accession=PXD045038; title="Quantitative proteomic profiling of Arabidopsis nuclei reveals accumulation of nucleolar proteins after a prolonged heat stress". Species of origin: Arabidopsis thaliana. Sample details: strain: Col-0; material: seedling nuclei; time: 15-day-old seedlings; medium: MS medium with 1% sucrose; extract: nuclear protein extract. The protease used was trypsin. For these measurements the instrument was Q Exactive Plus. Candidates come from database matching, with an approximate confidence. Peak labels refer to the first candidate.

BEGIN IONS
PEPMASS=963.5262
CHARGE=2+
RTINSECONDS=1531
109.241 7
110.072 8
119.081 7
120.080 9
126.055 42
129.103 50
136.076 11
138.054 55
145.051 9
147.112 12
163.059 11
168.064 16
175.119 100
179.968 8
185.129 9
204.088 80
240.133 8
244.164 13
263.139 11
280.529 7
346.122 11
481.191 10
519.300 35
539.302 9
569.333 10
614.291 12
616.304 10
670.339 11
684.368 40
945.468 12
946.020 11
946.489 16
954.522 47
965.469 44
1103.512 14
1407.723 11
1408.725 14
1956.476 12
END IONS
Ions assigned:
175.119  y1
519.300  y4
539.302  b10-NH3++
569.333  b5
684.368  b6
954.522  precursor-H2O++
Peptide call: IGRIEDVTPIPTDSTRR - very likely, 90%
Modifications: none | Formula: C81H140N26O28 | Precursor error: +2.5 ppm | Matched intensity: 30% | Bonds covered: 4 of 16 | Observed mass: 1925.038 Da